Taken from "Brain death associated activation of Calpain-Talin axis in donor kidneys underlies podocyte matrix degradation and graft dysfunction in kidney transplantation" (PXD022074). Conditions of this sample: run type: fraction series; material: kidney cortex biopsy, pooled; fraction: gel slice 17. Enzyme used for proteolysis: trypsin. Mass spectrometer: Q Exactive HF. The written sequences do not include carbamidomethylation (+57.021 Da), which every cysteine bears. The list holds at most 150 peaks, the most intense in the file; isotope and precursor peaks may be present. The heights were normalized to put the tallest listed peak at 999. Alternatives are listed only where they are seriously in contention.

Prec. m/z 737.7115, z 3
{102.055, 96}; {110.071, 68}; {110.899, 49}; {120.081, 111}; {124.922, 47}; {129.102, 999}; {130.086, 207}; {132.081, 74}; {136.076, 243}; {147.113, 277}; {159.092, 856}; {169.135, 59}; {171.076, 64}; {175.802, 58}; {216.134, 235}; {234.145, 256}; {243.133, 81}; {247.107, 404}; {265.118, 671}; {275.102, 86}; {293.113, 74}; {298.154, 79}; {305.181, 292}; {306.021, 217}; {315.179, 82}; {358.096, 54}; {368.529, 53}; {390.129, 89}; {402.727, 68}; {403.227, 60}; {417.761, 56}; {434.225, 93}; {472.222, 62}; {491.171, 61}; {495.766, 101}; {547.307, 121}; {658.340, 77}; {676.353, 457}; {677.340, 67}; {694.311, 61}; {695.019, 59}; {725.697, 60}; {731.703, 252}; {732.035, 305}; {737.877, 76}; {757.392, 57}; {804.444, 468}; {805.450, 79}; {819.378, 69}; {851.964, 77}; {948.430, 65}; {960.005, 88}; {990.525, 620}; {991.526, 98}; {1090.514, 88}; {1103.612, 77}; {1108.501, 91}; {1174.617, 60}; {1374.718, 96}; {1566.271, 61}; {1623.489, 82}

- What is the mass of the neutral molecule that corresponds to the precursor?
  That works out to 2210.113 Da: (m/z − 1.00728) × 3.

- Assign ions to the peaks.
  147.113 y1; 234.145 y2; 305.181 y3; 434.225 y4; 547.307 y5; 676.353 y6; 804.444 y7; 402.727 y7²⁺; 990.525 y8; 495.766 y8²⁺; 1103.612 y9; 1374.718 y12; 851.964 y15²⁺; 960.005 y17²⁺; 293.113 b2; 1108.501 b10; 129.102 y1-H2O; 130.086 y1-NH3; 216.134 y2-H2O; 658.340 y6-H2O; 275.102 b2-H2O; 390.129 b3-H2O; 491.171 b4-H2O; 819.378 b7-H2O; 948.430 b8-H2O; 1090.514 b10-H2O; 102.055 a1; 265.118 a2; 731.703 prec-H2O³⁺; 243.133 internal IE; 315.179 internal WK; 136.076 imm Y; 159.092 imm W; 403.227 y7²⁺ isotope; 732.035 prec-H2O³⁺ isotope; 805.450 y7 isotope; 991.526 y8 isotope

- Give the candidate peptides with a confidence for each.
  EYDTSKIEAAIWKEIEASK
Reliability: 99%